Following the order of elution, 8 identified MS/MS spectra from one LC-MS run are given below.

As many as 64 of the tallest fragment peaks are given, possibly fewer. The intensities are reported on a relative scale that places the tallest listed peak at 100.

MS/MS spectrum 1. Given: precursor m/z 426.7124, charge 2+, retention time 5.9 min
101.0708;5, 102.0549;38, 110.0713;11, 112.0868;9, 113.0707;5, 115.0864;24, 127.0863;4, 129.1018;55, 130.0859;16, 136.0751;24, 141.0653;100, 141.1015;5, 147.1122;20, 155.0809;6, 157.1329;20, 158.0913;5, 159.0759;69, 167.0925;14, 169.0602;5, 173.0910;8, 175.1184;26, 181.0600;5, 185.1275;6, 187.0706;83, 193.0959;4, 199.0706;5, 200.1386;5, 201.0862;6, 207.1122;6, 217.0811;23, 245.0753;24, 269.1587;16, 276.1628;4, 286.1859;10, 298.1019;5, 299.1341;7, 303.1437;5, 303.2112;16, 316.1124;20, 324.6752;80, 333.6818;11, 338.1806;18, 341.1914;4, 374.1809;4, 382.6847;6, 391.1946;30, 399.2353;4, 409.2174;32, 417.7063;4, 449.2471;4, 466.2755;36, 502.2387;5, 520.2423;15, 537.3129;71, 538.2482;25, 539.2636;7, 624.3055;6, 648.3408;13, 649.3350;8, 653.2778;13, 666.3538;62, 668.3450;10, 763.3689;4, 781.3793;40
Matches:
  ADEAYRK, 0.99
Mods: none
Mass error: -4.1 ppm
Backbone bonds with an ion: 6 of 6
Peak labels: immonium E = 102.0549 | immonium R-17 = 112.0868 | y1-18 = 129.1018 | y1-17 = 130.0859 | immonium Y = 136.0751 | y1 = 147.1122 | a2 = 159.0759 | b2-18 = 169.0602 | EA-28 internal = 173.0910 | b2 = 187.0706 | EA internal = 201.0862 | DE-28 internal = 217.0811 | DE internal = 245.0753 | y4^2+ = 269.1587 | y2-17 = 286.1859 | b3-18 = 298.1019 | y2 = 303.2112 | b3 = 316.1124 | y5-18^2+ = 324.6752 | y5^2+ = 333.6818 | y6-17^2+ = 382.6847 | y6^2+ = 391.1946 | precursor-18^2+ = 417.7063 | y3-17 = 449.2471 | y3 = 466.2755 | y4 = 537.3129 | y5-18 = 648.3408 | y5-17 = 649.3350 | y5 = 666.3538 | y6-18 = 763.3689 | y6 = 781.3793

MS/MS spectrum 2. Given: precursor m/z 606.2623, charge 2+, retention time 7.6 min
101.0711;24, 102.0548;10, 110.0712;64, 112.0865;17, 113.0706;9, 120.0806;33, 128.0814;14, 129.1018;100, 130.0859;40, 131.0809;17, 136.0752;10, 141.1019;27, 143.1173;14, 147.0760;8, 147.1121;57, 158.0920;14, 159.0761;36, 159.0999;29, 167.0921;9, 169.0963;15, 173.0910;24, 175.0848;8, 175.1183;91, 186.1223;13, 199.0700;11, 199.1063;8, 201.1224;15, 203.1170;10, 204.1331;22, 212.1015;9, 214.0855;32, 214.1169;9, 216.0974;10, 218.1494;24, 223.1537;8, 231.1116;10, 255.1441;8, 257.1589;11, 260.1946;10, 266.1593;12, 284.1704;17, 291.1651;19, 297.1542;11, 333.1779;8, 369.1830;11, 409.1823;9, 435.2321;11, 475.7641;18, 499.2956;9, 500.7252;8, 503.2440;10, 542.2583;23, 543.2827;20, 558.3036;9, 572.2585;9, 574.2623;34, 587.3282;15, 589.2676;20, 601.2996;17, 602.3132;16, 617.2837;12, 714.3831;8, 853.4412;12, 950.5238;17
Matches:
  FM(ox)NHVM(ox)ESGK, 0.90
Mods: oxidation on M2 and oxidation on M6
Mass error: -0.9 ppm
Backbone bonds with an ion: 3 of 9
Peak labels: immonium E = 102.0548 | immonium H = 110.0712 | immonium F = 120.0806 | y1-18 = 129.1018 | y1-17 = 130.0859 | y1 = 147.1121 | y2-18 = 186.1223 | y2 = 204.1331 | b2-64 = 231.1116 | y3 = 291.1651 | y5-64 = 503.2440 | precursor-64^2+ = 574.2623 | y6-64 = 602.3132

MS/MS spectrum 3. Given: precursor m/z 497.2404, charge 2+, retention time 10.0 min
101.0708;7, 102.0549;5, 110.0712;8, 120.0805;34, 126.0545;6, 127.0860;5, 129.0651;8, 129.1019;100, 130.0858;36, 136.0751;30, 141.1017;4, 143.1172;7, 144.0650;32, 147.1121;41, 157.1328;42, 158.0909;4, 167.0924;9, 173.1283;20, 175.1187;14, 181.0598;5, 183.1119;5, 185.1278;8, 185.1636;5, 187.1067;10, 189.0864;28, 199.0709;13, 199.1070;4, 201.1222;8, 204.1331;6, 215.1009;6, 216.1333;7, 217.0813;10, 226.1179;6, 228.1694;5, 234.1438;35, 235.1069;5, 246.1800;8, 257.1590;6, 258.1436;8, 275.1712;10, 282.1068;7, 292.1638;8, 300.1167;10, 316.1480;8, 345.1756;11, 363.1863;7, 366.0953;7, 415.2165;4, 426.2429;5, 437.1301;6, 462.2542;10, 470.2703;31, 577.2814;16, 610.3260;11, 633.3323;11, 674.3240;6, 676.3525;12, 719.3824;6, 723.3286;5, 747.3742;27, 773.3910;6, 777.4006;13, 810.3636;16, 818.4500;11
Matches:
  DTTVDVESK, 0.99
Mods: none
Mass error: +0.0 ppm
Backbone bonds with an ion: 7 of 8
Peak labels: immonium E = 102.0549 | y1-18 = 129.1019 | y1-17 = 130.0858 | y1 = 147.1121 | a2 = 189.0864 | b2-18 = 199.0709 | y2-18 = 216.1333 | b2 = 217.0813 | y2 = 234.1438 | b3-18 = 300.1167 | TVD internal = 316.1480 | y3-18 = 345.1756 | y3 = 363.1863 | TVDV internal = 415.2165 | y4 = 462.2542 | y5 = 577.2814 | y6 = 676.3525 | y7 = 777.4006

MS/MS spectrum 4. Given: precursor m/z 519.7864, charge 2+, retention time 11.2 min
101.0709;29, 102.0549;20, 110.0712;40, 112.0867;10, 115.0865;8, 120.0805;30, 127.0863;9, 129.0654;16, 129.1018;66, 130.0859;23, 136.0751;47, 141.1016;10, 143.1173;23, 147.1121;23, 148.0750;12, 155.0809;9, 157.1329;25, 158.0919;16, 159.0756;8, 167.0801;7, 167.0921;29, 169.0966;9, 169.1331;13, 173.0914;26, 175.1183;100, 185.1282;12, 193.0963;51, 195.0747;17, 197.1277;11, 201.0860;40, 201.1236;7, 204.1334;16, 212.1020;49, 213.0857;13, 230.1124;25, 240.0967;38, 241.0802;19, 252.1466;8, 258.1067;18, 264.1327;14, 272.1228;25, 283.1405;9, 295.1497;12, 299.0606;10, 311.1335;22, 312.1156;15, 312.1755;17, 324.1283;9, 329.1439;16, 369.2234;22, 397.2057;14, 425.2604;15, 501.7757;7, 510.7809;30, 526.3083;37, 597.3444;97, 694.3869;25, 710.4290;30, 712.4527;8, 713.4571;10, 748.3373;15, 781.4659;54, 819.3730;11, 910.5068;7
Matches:
  QEAIATLHR, 0.99
Mods: none
Mass error: -3.4 ppm
Backbone bonds with an ion: 8 of 8
Peak labels: a1 = 101.0709 | immonium E = 102.0549 | immonium H = 110.0712 | immonium R-17 = 112.0867 | AT-18 internal = 155.0809 | AI-28 internal = 157.1329 | y1-17 = 158.0919 | AT internal = 173.0914 | y1 = 175.1183 | AI internal = 185.1282 | EA internal = 201.0860 | a2 = 230.1124 | b2-18 = 240.0967 | b2-17 = 241.0802 | b2 = 258.1067 | y2-17 = 295.1497 | b3-18 = 311.1335 | b3-17 = 312.1156 | y2 = 312.1755 | b3 = 329.1439 | y3 = 425.2604 | precursor-18^2+ = 510.7809 | y4 = 526.3083 | y5 = 597.3444 | y6 = 710.4290 | y7 = 781.4659 | y8 = 910.5068

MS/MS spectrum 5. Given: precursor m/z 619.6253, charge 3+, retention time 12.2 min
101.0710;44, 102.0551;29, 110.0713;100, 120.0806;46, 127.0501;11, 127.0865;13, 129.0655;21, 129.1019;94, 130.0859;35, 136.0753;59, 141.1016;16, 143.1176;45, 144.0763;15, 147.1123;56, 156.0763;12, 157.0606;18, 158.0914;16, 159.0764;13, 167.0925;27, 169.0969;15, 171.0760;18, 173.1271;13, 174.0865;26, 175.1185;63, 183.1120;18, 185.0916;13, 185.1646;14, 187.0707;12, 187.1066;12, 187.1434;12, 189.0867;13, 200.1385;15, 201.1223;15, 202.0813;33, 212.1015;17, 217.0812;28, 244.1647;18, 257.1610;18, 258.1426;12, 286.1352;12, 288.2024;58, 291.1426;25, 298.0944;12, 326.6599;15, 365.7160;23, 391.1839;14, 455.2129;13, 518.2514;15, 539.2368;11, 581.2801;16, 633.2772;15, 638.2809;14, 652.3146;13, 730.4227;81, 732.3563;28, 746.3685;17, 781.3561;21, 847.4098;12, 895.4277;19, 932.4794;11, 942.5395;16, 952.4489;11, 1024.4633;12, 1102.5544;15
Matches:
  ARHTDAEQTTLDDDLR, 0.99
Mods: none
Mass error: -6.4 ppm
Backbone bonds with an ion: 10 of 15
Peak labels: immonium Q = 101.0710 | immonium E = 102.0551 | immonium H = 110.0713 | y1-17 = 158.0914 | y1 = 175.1185 | y2 = 288.2024 | b5^2+ = 291.1426 | b6^2+ = 326.6599 | b7^2+ = 391.1839 | b8^2+ = 455.2129 | y4 = 518.2514 | b5 = 581.2801 | y5 = 633.2772 | b6 = 652.3146 | y6 = 746.3685 | b7 = 781.3561 | y7 = 847.4098

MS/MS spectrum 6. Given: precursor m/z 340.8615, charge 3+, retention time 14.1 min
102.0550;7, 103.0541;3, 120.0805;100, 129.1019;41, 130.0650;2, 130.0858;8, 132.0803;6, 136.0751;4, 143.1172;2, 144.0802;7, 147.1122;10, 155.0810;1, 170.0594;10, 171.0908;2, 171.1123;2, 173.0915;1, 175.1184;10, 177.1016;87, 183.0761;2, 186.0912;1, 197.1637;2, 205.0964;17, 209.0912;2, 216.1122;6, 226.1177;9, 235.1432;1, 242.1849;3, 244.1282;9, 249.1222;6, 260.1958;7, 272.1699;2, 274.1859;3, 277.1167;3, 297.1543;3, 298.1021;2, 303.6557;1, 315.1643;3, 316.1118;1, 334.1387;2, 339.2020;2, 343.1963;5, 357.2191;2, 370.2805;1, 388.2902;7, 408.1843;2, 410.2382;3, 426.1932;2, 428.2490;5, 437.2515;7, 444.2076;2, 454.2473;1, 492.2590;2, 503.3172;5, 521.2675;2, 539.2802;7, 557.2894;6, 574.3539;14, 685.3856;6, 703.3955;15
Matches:
  IGFEADKLK, 0.99
Mods: none
Mass error: -2.4 ppm
Backbone bonds with an ion: 8 of 8
Peak labels: immonium E = 102.0550 | immonium F = 120.0805 | y1-18 = 129.1019 | y1-17 = 130.0858 | a2 = 143.1172 | y1 = 147.1122 | b2 = 171.1123 | y2-18 = 242.1849 | y2 = 260.1958 | EAD-18 internal = 298.1021 | ADK internal = 315.1643 | EAD internal = 316.1118 | GFE internal = 334.1387 | y6-18^2+ = 343.1963 | y3-18 = 370.2805 | y3 = 388.2902 | ADKL internal = 428.2490 | EADK internal = 444.2076 | y8^2+ = 454.2473 | y4 = 503.3172 | y5 = 574.3539 | y6-18 = 685.3856 | y6 = 703.3955

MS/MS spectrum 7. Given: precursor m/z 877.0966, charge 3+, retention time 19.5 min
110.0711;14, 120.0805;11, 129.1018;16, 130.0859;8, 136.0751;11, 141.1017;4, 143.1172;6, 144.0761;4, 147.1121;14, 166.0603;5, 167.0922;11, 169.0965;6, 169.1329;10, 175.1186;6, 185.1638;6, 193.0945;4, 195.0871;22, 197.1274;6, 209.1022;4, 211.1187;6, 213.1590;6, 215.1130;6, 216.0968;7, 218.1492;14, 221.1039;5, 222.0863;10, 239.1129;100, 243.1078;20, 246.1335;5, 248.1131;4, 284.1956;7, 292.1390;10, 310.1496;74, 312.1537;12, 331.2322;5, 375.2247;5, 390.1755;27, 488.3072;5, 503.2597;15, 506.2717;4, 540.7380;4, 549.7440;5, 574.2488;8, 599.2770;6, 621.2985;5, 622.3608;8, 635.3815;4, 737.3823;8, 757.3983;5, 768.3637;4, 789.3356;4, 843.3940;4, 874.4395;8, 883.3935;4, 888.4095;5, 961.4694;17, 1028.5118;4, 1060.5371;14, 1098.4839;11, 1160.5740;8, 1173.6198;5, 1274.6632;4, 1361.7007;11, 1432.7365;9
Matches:
  THAPVDFDTNVASTIVSHDAGYIAK, 0.99
Mods: none
Mass error: -5.3 ppm
Backbone bonds with an ion: 18 of 24
Peak labels: immonium H = 110.0711 | immonium F = 120.0805 | y1-18 = 129.1018 | y1-17 = 130.0859 | immonium Y = 136.0751 | AP-28 internal = 141.1017 | y1 = 147.1121 | AP internal = 169.0965 | PV-28 internal = 169.1329 | IV-28 internal = 185.1638 | PV internal = 197.1274 | HA internal = 209.1022 | a2 = 211.1187 | IV internal = 213.1590 | TN internal = 216.0968 | y2 = 218.1492 | b2-18 = 221.1039 | b2 = 239.1129 | b3-18 = 292.1390 | b3 = 310.1496 | PVD internal = 312.1537 | y3 = 331.2322 | b5 = 506.2717 | b10-18^2+ = 540.7380 | b10^2+ = 549.7440 | PVDFD internal = 574.2488 | b11^2+ = 599.2770 | b6 = 621.2985 | y7 = 737.3823 | y15-18^2+ = 757.3983 | b7 = 768.3637 | y8 = 874.4395 | b8 = 883.3935 | y9 = 961.4694 | y10 = 1060.5371 | b10 = 1098.4839 | y22^2+ = 1160.5740 | y11 = 1173.6198 | y12 = 1274.6632 | y13 = 1361.7007 | y14 = 1432.7365

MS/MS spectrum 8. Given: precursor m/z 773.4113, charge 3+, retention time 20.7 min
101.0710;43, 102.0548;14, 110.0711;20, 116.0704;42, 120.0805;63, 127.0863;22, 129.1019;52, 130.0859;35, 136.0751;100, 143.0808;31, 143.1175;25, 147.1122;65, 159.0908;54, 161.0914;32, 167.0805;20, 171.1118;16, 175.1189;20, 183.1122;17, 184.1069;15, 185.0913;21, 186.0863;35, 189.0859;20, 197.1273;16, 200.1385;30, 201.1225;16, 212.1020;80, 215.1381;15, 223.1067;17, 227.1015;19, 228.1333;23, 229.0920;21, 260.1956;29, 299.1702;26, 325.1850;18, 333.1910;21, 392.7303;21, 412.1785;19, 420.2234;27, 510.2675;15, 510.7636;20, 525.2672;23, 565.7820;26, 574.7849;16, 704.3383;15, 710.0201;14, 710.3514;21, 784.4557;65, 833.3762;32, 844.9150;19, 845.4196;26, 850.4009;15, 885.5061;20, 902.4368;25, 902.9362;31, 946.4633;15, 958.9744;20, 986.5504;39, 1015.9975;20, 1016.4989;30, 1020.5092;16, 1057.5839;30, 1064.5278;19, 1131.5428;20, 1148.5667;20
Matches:
  QVGDHLAELGQLATTPEANIIK, 0.90
Mods: none
Mass error: -6.8 ppm
Backbone bonds with an ion: 10 of 21
Peak labels: a1 = 101.0710 | immonium E = 102.0548 | immonium H = 110.0711 | y1-18 = 129.1019 | y1-17 = 130.0859 | y1 = 147.1122 | a2 = 200.1385 | b2 = 228.1333 | y2 = 260.1956 | LGQ internal = 299.1702 | y7^2+ = 392.7303 | PEAN internal = 412.1785 | PEANI internal = 525.2672 | b11-18^2+ = 565.7820 | b11^2+ = 574.7849 | b7-17 = 704.3383 | y7 = 784.4557 | b8-17 = 833.3762 | b8 = 850.4009 | y8 = 885.5061 | b9-17 = 946.4633 | y9 = 986.5504 | b10 = 1020.5092 | y10 = 1057.5839 | b11-17 = 1131.5428 | b11 = 1148.5667

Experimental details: Digestion was done with trypsin. Instrument used: Q Exactive HF. Fragmentation used: HCD.